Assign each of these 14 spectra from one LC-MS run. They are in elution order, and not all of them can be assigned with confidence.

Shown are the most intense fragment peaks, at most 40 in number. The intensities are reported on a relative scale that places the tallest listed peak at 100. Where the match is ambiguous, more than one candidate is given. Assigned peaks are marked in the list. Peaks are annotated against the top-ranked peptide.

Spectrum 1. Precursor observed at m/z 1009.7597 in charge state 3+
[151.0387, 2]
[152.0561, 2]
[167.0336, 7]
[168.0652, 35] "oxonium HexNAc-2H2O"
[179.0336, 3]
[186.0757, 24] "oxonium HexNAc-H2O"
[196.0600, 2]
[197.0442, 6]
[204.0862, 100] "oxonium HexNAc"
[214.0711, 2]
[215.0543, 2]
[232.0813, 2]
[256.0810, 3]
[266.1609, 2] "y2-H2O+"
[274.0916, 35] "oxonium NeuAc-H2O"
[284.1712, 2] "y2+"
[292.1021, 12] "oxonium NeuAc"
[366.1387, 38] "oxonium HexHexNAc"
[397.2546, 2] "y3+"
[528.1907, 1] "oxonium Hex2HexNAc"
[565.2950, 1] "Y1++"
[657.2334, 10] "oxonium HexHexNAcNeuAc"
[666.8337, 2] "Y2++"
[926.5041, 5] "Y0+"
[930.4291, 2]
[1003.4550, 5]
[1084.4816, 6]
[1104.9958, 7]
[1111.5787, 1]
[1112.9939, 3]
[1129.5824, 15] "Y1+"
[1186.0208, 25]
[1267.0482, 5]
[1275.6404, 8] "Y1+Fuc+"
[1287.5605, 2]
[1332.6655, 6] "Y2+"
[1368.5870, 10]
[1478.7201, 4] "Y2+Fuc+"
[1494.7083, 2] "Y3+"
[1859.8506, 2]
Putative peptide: N(HexNAc5Hex4Fuc1NeuAc1)QSSLLHK
Assignment confidence: 0.90
PTMs: an N-glycan of composition HexNAc5Hex4Fuc1NeuAc1 on N1
Precursor mass error: -0.8 ppm
Bond coverage: 2 of 7
Observed mass: 3026.257 Da

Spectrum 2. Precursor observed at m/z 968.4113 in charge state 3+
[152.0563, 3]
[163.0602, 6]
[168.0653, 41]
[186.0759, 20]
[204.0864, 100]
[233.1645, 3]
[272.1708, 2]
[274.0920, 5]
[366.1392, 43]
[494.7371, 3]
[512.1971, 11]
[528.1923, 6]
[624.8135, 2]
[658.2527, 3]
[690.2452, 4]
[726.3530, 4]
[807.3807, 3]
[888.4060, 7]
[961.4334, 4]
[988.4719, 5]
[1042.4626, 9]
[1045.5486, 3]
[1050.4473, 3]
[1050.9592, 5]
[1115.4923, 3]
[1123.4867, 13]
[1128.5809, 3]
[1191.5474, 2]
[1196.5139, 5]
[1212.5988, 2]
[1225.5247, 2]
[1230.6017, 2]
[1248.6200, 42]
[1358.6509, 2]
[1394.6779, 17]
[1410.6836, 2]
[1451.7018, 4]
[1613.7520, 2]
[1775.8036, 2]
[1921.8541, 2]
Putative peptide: none found
Observed mass: 2902.212 Da

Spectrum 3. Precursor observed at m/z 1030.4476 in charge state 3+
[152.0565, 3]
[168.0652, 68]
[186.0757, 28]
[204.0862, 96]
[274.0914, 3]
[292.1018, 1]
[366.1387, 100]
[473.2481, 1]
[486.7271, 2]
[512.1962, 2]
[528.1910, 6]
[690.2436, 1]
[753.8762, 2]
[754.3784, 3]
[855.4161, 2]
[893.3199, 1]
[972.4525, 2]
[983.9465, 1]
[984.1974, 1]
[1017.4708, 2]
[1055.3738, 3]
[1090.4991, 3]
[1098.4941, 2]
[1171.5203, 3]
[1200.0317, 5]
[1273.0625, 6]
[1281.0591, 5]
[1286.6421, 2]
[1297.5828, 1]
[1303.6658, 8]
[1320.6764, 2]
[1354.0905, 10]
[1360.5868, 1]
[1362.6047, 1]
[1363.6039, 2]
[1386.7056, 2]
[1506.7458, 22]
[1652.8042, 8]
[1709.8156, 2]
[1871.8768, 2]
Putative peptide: no confident match
Observed mass: 3088.321 Da

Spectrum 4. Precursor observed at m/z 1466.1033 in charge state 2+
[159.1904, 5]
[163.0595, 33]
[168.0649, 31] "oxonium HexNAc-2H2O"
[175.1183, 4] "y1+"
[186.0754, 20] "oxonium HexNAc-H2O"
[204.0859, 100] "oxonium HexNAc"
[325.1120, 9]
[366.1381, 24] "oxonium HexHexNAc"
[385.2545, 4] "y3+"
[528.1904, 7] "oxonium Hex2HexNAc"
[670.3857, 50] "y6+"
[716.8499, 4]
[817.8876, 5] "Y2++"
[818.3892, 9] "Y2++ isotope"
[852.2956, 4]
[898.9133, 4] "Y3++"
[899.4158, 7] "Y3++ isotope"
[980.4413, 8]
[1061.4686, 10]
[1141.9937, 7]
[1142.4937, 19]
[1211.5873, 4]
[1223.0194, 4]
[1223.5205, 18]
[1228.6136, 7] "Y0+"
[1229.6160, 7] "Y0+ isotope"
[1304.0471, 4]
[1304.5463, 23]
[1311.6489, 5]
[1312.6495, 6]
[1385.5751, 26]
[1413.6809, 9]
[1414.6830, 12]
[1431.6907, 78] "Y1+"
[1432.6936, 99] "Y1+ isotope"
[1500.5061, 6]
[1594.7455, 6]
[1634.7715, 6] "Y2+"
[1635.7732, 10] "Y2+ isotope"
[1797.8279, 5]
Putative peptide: ENISDPTSPLR plus an N-glycan near 1703 Da; its composition is open
Assignment confidence: 0.90
Observed mass: 2930.192 Da

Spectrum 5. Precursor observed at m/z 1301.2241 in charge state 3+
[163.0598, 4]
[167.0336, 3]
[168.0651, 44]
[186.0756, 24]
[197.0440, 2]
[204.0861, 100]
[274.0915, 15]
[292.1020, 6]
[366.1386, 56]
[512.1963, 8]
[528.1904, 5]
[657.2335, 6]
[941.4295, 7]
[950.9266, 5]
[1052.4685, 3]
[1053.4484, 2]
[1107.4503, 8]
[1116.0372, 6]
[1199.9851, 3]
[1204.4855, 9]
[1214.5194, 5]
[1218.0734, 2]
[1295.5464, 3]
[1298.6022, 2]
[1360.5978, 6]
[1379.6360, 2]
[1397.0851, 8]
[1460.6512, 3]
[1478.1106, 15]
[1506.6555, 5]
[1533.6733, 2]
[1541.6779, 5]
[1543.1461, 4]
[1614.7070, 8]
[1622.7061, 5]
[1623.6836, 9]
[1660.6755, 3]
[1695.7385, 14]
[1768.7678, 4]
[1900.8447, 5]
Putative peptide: unknown
Observed mass: 3900.650 Da

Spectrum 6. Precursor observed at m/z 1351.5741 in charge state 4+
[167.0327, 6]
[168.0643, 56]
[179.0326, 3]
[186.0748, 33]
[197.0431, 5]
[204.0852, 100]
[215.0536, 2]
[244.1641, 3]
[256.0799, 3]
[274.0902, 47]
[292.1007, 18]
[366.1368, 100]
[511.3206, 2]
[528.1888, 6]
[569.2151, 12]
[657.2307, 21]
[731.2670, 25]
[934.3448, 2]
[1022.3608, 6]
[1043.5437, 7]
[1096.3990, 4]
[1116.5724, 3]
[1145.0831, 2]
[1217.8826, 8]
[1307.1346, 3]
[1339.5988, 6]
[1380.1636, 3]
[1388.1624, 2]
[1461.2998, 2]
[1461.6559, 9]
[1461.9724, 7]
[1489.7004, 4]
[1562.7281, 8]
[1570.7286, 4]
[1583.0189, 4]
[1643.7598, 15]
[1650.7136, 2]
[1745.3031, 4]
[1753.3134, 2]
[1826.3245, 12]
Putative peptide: unknown
Observed mass: 5402.267 Da

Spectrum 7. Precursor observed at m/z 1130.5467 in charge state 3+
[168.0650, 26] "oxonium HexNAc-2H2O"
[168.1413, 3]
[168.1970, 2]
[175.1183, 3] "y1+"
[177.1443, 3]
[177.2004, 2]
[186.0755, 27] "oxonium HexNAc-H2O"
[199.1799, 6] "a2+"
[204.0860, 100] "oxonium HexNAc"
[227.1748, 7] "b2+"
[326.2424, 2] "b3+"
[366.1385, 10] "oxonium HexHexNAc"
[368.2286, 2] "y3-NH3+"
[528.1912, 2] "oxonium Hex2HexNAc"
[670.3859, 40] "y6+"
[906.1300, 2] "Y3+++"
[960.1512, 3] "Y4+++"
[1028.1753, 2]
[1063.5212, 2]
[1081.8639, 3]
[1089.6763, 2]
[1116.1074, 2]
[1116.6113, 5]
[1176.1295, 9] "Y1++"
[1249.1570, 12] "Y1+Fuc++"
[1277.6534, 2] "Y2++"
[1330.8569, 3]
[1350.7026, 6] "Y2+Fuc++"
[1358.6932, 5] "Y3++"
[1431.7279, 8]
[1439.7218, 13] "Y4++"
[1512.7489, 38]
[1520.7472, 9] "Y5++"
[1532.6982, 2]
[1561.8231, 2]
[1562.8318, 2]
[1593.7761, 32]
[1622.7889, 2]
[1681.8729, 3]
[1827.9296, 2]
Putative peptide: IIVPLNNREN(HexNAc3Hex3Fuc1)ISDPTSPLR
Assignment confidence: 0.90
PTMs: an N-glycan of composition HexNAc3Hex3Fuc1 on N10
Precursor mass error: -1.8 ppm
Bond coverage: 4 of 18
Observed mass: 3388.618 Da

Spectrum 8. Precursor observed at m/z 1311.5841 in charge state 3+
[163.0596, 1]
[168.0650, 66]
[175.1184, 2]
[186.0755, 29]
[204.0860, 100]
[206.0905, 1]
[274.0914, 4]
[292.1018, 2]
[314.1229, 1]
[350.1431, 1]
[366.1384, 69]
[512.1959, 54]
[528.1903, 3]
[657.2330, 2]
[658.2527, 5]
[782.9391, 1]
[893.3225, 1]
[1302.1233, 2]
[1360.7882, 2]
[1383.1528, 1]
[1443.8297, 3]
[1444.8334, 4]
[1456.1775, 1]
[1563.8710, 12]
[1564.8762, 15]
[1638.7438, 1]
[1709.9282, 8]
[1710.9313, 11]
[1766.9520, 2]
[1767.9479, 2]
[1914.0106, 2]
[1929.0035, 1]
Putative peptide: no confident match
Observed mass: 3931.730 Da

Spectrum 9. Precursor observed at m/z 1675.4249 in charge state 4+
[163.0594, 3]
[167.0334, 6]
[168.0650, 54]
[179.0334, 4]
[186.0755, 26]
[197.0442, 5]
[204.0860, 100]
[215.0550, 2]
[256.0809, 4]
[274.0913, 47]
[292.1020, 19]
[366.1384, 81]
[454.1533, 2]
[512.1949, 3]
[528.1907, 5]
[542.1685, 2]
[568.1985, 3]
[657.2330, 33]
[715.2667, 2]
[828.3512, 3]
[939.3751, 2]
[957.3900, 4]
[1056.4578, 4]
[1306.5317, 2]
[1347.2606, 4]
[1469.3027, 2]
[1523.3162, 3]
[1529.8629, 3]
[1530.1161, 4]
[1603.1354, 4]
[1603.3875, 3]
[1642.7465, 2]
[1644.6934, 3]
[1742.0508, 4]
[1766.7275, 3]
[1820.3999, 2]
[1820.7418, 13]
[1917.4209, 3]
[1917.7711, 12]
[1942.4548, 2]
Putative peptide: no peptide assigned
Observed mass: 6697.670 Da

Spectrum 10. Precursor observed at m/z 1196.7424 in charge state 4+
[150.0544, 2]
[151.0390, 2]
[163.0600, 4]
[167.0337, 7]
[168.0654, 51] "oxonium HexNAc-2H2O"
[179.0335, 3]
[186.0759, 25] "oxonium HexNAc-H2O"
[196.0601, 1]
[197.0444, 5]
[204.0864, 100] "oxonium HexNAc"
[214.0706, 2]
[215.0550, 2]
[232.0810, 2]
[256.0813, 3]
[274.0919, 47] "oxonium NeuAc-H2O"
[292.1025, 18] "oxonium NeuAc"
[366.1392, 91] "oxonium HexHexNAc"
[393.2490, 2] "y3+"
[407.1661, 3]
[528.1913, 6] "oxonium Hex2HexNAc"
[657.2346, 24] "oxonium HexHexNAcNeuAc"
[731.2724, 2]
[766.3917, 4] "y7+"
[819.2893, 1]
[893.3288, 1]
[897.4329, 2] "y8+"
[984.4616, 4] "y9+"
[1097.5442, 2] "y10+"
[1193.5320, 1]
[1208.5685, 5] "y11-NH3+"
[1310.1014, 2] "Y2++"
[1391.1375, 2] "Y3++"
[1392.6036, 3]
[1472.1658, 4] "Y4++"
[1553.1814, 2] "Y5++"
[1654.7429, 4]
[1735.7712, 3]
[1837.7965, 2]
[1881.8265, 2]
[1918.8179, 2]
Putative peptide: TLNQSSDELQLSMGNAMFVK with an N-glycan of about 2571 Da, composition not settled
Assignment confidence: 0.90
Observed mass: 4782.940 Da

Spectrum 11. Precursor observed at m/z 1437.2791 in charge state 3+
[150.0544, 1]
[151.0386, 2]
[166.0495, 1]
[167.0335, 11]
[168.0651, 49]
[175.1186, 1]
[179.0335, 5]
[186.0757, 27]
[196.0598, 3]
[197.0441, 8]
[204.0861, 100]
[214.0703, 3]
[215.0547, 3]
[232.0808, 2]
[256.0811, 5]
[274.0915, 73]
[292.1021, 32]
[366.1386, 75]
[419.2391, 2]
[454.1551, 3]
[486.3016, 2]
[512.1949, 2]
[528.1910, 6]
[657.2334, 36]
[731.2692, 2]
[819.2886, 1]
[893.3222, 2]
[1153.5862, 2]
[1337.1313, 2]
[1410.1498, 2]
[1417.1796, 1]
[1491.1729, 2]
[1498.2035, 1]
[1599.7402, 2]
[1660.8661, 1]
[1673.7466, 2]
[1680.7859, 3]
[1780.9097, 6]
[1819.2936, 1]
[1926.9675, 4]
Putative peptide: unknown
Observed mass: 4308.815 Da

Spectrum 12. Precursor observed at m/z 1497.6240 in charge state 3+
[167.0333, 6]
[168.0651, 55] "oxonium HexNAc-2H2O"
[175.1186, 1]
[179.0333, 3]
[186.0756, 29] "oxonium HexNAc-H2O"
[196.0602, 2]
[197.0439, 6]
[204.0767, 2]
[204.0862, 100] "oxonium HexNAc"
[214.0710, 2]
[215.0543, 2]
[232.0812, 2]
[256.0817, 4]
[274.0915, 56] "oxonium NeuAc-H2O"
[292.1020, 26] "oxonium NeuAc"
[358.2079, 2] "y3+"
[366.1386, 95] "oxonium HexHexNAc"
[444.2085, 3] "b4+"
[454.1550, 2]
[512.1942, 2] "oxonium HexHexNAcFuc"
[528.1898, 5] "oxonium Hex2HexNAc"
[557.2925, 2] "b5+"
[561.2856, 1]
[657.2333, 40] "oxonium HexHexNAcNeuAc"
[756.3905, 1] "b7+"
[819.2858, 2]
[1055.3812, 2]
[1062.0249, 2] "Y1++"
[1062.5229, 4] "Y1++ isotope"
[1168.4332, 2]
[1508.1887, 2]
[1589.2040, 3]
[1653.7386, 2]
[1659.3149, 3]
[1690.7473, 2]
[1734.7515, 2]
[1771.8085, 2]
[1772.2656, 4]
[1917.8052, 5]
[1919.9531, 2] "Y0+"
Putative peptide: SVQEIQATFFYFTPNK with an N-glycan of about 2571 Da, composition not settled
Assignment confidence: 0.90
Observed mass: 4489.850 Da

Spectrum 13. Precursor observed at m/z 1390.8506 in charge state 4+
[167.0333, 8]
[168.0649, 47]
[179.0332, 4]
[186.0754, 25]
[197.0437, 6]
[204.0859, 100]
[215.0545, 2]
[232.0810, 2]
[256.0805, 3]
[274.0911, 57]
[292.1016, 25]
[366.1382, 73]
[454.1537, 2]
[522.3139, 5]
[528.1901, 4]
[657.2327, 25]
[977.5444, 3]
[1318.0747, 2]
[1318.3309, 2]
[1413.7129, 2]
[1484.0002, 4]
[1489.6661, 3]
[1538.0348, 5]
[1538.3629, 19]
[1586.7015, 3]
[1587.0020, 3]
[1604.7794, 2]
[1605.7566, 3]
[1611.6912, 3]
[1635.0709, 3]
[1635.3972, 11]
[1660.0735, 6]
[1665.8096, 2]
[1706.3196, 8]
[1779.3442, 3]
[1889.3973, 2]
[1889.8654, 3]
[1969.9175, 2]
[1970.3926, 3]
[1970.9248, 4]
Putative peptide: no reliable match
Observed mass: 5559.373 Da

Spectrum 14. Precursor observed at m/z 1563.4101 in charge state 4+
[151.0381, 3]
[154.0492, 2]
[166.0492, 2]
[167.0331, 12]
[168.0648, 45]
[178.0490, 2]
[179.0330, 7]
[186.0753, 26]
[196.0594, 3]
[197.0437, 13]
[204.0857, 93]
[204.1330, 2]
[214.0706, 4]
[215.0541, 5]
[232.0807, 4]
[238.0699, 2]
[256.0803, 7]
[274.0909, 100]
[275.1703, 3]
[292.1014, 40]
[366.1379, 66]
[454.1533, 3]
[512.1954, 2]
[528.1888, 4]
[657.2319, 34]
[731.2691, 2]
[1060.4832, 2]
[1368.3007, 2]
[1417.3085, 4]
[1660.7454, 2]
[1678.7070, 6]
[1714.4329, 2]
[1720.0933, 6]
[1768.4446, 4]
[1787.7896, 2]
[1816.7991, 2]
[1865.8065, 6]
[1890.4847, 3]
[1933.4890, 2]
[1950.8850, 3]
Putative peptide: unassigned
Observed mass: 6249.611 Da

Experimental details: Enzymatic digestion was performed using trypsin. Fragmentation: HCD.